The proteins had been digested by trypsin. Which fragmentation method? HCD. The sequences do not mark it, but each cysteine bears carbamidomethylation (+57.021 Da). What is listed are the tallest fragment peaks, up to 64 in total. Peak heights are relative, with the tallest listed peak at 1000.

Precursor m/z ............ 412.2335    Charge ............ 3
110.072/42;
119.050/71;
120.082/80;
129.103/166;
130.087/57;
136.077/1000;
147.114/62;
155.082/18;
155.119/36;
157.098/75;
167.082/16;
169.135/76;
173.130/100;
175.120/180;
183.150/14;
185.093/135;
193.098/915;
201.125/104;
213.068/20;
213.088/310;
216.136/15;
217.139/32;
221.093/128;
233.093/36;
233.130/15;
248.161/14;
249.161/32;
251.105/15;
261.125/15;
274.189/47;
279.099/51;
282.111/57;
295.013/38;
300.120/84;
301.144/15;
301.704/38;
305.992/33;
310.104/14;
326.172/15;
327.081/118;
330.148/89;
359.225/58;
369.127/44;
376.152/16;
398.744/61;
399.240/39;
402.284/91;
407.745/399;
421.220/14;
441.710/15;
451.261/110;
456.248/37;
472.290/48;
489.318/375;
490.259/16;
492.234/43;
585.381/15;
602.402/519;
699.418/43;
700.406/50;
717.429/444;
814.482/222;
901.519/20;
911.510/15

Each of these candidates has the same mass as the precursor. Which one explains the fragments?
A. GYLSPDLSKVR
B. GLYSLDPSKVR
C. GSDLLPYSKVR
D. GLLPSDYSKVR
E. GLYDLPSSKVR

A, which is GYLSPDLSKVR. b and y ion matches: 12 for A, 8 for B, 4 for C, 4 for D and 6 for E.

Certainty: confident, 99%
Annotation: imm Y at 136.077 | int(SP-CO) at 157.098 | int(SP-H2O) at 167.082 | int(LS-CO) at 173.130 | y1 at 175.120 | int(SP) at 185.093 | a2 at 193.098 | int(LS) at 201.125 | int(PD) at 213.088 | int(SK) at 216.136 | b2 at 221.093 | y2 at 274.189 | int(SPD-H2O) at 282.111 | int(SPD) at 300.120 | y5²⁺ at 301.704 | int(PDL) at 326.172 | y3 at 402.284 | y7²⁺ at 407.745 | y8²⁺ at 451.261 | y4-NH3 at 472.290 | y4 at 489.318 | y5-NH3 at 585.381 | y5 at 602.402 | y6-H2O at 699.418 | y6-NH3 at 700.406 | y6 at 717.429 | y7 at 814.482 | y8 at 901.519